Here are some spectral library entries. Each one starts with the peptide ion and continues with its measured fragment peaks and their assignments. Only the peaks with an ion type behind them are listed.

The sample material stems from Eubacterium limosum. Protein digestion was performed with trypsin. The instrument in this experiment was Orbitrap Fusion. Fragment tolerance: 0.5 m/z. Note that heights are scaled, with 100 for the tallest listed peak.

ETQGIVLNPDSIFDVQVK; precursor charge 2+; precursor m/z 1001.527
398.23  8 b4-H2O
511.20  10 b5-H2O
529.30  7 b5
610.36  17 b6-H2O
628.45  7 b6
723.49  11 b7-H2O
724.32  6 b7-H2O+i
735.45  8 y6
741.48  17 b7
837.47  9 b8-H2O
838.42  10 b8-NH3
839.60  4 b8-NH3+i
855.58  21 b8
856.52  8 b8+i
886.79  10 y16(2+)
935.60  9 y8
936.68  5 y8+i
992.33  30 parent-H2O(2+)
1147.65  100 y10
1148.70  28 y10+i
1261.73  75 y11
1262.64  15 y11+i
1267.80  6 b12
1374.81  47 y12
1375.76  14 y12+i
1414.78  4 b13
1473.82  37 y13
1474.92  12 y13+i
1529.82  5 b14
1629.02  7 b15
Probability correct: 0.99

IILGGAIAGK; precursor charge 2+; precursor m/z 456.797
199.13  29 a2
227.12  30 b2
322.17  4 b3-H2O
340.27  10 b3
397.39  2 b4
400.52  27 y9(2+)
447.65  13 parent-H2O(2+)
516.36  5 y6
573.37  27 y7
574.43  5 y7+i
686.37  100 y8
687.37  38 y8+i
Probability correct: 0.99

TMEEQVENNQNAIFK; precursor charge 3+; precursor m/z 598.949
233.09  19 b2
294.19  51 y2
407.27  16 y3
418.01  18 y7(2+)
424.39  16 b7(2+)
474.75  41 y8(2+)
478.42  12 y4
491.28  12 b4
538.42  30 b9(2+)
539.55  100 y9(2+)
589.07  78 y10(2+)
592.57  61 y5
593.44  23 y5+i
619.33  39 b5
659.49  10 b11(2+)
695.03  74 b12(2+)
700.33  14 b6-H2O
718.20  95 b6
719.29  47 b6+i
751.62  52 b13(2+)
782.22  56 y13(2+)
825.12  36 b14(2+)
834.47  15 y7
847.42  22 b7 or y14(2+)
948.54  21 y8
949.53  12 y8+i
Probability correct: 0.99

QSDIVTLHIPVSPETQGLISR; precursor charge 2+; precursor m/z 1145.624
876.65  5 b8-H2O
877.44  10 b8-NH3
878.61  5 b8-NH3+i
894.70  7 b8
983.65  4 y9-NH3
989.85  16 b9-H2O
990.68  24 b9-NH3
991.50  6 b9-NH3+i
1007.66  22 b9
1008.50  4 b9+i
1136.91  65 parent-H2O(2+)
1283.77  100 y12
1284.81  35 y12+i
1369.85  3 b13-H2O
1396.94  6 y13
1397.98  2 y13+i
1533.98  9 y14
1534.95  7 y14+i
1748.12  4 y16
1749.11  2 y16+i
1847.09  5 y17
Probability correct: 0.99

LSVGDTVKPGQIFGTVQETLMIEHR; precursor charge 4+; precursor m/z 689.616
282.16  5 b3-H2O
472.20  2 b5
652.91  13 y17(3+)
654.36  7 b7-H2O
655.52  2 b7-H2O+i
707.66  10 y12(2+)
728.79  16 y19(3+)
762.37  25 y20(3+)
780.95  9 y13(2+)
800.74  34 b16(2+) or y21(3+)
813.75  15 y22-H2O(3+) or y22-NH3(3+)
819.69  98 y22(3+)
846.80  17 y23-H2O(3+) or y23-NH3(3+)
852.76  100 y23(3+)
881.87  38 y24(3+)
978.75  5 y17(2+)
Probability correct: 0.99